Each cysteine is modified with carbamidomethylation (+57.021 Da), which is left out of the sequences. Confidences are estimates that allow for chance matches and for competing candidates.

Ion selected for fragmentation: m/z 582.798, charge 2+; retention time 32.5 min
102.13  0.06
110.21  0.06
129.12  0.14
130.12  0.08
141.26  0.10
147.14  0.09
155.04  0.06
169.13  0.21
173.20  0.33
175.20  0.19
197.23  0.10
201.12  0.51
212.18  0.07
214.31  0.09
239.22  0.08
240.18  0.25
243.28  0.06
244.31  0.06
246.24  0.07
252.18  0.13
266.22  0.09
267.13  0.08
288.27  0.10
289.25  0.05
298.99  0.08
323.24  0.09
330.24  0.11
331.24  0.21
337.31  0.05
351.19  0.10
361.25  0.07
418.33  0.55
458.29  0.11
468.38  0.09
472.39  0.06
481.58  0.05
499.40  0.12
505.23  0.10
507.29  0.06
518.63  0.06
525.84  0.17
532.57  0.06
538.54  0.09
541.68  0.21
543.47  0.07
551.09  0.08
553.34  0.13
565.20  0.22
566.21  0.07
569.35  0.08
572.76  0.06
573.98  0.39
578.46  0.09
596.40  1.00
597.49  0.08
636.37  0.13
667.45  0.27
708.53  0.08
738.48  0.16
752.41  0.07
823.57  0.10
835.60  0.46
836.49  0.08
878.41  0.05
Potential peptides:
* AEEPAAPPAPSK [high, 99%]
Modifications: none | Monoisotopic mass: 1163.5823 Da | Backbone bonds with an ion: 8 of 11 | Precursor neutral mass: 1163.581 Da | Order not fixed by the main ion series: A1-E2, P8-A9, P10-S11
Fragment annotation: 129.12 -> y1-H2O | 147.14 -> y1 | 173.20 -> a2 | 201.12 -> b2 | 330.24 -> b3 | 331.24 -> y3 | 418.33 -> y9²⁺ | 499.40 -> y5 | 569.35 -> b6 | 573.98 -> p-H2O²⁺ | 596.40 -> y6 | 597.49 -> y6+i | 667.45 -> y7 | 738.48 -> y8 | 835.60 -> y9 | 836.49 -> y9+i

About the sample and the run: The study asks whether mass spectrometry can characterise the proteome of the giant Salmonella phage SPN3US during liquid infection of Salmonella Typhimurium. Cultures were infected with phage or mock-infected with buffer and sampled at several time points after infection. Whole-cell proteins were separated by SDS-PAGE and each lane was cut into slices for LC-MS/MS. Peptides were produced with trypsin as the protease. The experiment used Orbitrap Fusion Lumos as its mass spectrometer. Expect fragment mass errors of up to 0.5 m/z.